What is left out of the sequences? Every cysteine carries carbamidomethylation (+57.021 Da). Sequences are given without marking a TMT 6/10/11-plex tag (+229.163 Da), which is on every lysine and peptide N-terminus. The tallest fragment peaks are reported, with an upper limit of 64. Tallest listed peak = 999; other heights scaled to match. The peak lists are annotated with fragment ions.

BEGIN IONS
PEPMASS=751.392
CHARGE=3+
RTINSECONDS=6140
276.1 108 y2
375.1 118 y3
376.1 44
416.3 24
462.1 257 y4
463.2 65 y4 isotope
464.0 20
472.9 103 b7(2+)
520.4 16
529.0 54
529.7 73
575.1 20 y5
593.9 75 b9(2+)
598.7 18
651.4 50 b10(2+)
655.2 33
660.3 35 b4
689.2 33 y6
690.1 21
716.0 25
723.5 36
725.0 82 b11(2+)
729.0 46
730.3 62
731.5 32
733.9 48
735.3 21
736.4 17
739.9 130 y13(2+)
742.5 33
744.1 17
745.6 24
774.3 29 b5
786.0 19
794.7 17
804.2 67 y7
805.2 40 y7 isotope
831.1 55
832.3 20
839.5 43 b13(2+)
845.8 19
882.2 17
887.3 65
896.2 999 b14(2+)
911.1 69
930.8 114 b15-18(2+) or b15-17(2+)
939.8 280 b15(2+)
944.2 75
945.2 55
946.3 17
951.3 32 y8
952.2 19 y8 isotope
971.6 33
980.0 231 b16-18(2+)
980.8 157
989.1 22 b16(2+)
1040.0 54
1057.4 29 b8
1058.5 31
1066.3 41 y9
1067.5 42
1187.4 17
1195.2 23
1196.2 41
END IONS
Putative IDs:
1) ETSINGLLEDFDNISVTR [99%]
PTMs: only the fixed ones
Elemental formula: C94[13C]4H159N24[15N]O35
Calculated mass: 2251.1535 Da
Bonds covered: 12 of 17
Observed mass: 2251.154 Da

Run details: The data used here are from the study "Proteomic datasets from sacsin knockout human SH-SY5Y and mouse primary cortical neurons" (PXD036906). Origin (species): Mus musculus. Proteins were proteolysed with trypsin. Fragmentation: CID. Fragment tolerance: 0.5 m/z.